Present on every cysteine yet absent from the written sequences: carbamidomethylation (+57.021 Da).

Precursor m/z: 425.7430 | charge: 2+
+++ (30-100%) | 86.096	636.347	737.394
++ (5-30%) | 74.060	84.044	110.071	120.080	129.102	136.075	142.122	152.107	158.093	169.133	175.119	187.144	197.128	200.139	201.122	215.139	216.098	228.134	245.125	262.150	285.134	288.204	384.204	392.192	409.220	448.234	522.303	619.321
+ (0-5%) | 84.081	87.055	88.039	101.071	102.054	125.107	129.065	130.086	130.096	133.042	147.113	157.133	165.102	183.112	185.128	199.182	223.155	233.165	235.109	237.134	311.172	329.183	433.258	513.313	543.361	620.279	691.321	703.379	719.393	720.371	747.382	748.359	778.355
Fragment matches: 74.060 [imm T]; 86.096 [imm L/I]; 87.055 [imm N]; 120.080 [imm F]; 158.093 [y1-NH3]; 175.119 [y1]; 187.144 [a2]; 197.128 [b2-H2O]; 200.139 [int(NI-CO)]; 215.139 [b2]; 216.098 [int(TN)]; 228.134 [int(NI)]; 235.109 [int(FS)]; 245.125 [y2-NH3]; 262.150 [y2]; 311.172 [b3-H2O]; 329.183 [b3]; 392.192 [y3-NH3]; 409.220 [y3]; 522.303 [y4]; 619.321 [y5-NH3]; 636.347 [y5]; 720.371 [y6-NH3]; 737.394 [y6]
Assignment: LTNIFSR [99%]
Mods: none; Monoisotopic mass: 849.4709 Da; Precursor mass error: +0.7 ppm; Intensity explained: 68%; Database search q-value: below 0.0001; Source protein: DNA topoisomerase 2 (TGME49_312230, S8ERM4); Location: 190-196; Species: Toxoplasma gondii; Precursor neutral mass: 849.471 Da; Stretches of unproven order: none

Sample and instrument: Sample source (organism): Toxoplasma gondii ME49. Sample details: strain: ME49; extract: in-gel tryptic digest. Proteolysis was carried out with trypsin. The measurements were made on Orbitrap Eclipse.